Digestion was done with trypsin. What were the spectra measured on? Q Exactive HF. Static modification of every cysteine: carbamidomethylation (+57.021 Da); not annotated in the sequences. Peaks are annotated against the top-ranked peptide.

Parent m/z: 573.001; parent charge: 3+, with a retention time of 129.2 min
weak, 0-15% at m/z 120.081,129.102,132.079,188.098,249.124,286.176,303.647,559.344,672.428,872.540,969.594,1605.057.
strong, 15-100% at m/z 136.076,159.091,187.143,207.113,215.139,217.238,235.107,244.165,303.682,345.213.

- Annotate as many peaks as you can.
  244.17 y2 | 345.21 y3 | 559.34 y5 | 672.43 y6 | 872.54 y8 | 969.59 y9 | 215.14 b2 | 286.18 b3 | 129.10 y1-H2O | 187.14 a2 | 207.11 AY-CO internal | 235.11 AY internal | 136.08 imm Y | 159.09 imm W

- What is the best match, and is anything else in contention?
  TLAYLWPSLLTLTPK (prob. 99%)

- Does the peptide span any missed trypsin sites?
  Zero.

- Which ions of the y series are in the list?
  y2, y3, y5, y6, y8 and y9.

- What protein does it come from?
  DEAD/DEAH box helicase (IGS65_001650, A0AAX1K342), residues 49 to 63.